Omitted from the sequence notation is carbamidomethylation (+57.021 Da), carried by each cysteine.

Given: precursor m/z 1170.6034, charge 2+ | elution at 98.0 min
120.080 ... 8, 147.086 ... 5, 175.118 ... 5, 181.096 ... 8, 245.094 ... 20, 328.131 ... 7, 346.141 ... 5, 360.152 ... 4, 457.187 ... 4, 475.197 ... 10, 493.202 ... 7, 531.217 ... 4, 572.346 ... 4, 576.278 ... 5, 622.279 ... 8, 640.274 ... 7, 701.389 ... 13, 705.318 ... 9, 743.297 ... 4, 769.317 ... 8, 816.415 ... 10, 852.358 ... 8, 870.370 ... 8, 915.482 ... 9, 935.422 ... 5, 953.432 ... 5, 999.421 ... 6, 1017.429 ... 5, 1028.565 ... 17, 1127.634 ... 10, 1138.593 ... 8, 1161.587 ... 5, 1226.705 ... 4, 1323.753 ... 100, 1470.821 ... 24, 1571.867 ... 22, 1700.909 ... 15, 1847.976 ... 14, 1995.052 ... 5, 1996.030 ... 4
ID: M(+15.99)PTFFETFPVVLVDEQGIVR
Chance of being right: 99%
Modified residues: oxidation on M1
Molecular formula: C109H166N24O31S
Calculated monoisotopic mass: 2339.1872 Da
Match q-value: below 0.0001
Organism: Marchantia polymorpha
Neutral mass: 2339.192 Da
Stretches of unproven order: M1-P2, Q16-V19
Explained peaks: imm(F) 120.080, y1 175.118, b2-CH4SO 181.096, b2 245.094, b3-H2O 328.131, b3 346.141, b4-H2O 475.197, y5 572.346, b5-CH4SO 576.278, internal PTFFE 622.279, b5 640.274, y6 701.389, b6-CH4SO 705.318, b6 769.317, y7 816.415, b7-H2O 852.358, b7 870.370, y8 915.482, b8-CH4SO 953.432, b8-H2O 999.421, b8 1017.429, y9 1028.565, y10 1127.634, precursor-CH4SO 2+ 1138.593, precursor-H2O 2+ 1161.587, y11 1226.705, y12 1323.753, y13 1470.821, y14 1571.867, y15 1700.909, y16 1847.976, y17 1995.052

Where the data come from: Sample: Marchantia polymorpha. Sample details: run type: fraction series; material: thallus with rhizoids; pooled conditions: Tak-1, Tak-2, Mpfer-1, Mpmri-1; extract: strong cation exchange fractionation; fraction: SCX fraction 8. The peptides come from proteins digested with trypsin. Spectra were recorded on Q Exactive Plus using HCD fragmentation.